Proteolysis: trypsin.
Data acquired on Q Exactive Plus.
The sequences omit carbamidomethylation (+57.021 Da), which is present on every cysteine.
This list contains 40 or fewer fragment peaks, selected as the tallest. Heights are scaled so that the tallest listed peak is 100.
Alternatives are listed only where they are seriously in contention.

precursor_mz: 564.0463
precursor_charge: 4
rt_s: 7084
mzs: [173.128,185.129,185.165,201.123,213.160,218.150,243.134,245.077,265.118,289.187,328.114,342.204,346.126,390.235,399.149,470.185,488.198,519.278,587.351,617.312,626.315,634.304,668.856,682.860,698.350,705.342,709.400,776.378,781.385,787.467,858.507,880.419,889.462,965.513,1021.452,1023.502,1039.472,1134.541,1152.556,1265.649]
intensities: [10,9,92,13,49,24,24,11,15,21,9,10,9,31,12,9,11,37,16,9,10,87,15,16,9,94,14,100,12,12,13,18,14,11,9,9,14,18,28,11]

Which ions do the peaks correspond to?
218.150 y2 +AK, 289.187 y3 +A, 390.235 y4 +T, 519.278 y5 +E, 634.304 y6 +D, 705.342 y7 +A, 776.378 y8 +A, 889.462 y9 +L, 213.160 b2 +VL, 342.204 b3 +E, 626.315 b11++, 682.860 b12++ +L, 201.123 y2-NH3, 617.312 b11-H2O++, 185.165 a2, 185.129 internal LA, 243.134 internal LE, 245.077 internal ED, 328.114 internal DET-H2O, 346.126 internal DET

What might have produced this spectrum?
VLEELHKAEDSLLAADETAAK
Confidence in the match: secure, 99%
Runners-up: none

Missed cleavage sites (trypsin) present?
1 missed, following K7.

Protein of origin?
Tropomyosin 1, alpha (Tpm1, F8WID5), residues 60 to 80.

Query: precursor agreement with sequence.
theoretical_mz=564.0457; error=+1.1 ppm.

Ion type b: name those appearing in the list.
b2, b3, b11 and b12.